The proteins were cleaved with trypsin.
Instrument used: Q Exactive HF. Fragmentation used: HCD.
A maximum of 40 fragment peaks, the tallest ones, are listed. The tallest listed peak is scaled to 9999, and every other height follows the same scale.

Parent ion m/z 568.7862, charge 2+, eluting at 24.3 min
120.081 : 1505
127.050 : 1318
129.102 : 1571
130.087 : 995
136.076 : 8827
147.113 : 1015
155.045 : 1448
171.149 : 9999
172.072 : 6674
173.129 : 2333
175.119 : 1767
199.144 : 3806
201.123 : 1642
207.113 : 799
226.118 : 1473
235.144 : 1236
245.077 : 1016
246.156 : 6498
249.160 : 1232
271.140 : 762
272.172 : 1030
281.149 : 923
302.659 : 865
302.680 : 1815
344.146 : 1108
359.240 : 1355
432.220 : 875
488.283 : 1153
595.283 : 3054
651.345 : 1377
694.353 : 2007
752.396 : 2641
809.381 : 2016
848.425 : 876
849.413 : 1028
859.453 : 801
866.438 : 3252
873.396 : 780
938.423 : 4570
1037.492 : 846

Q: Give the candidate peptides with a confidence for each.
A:
- VVEDVYADAR 99%

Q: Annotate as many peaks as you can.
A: {"175.119": "y1+", "246.156": "y2+", "432.220": "y4+", "595.283": "y5+", "694.353": "y6+", "809.381": "y7+", "938.423": "y8+", "1037.492": "y9+", "199.144": "b2+", "873.396": "b8-H2O+", "171.149": "a2+", "245.077": "internal ED", "344.146": "internal VED", "136.076": "immonium Y"}

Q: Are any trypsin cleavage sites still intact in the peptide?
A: None present.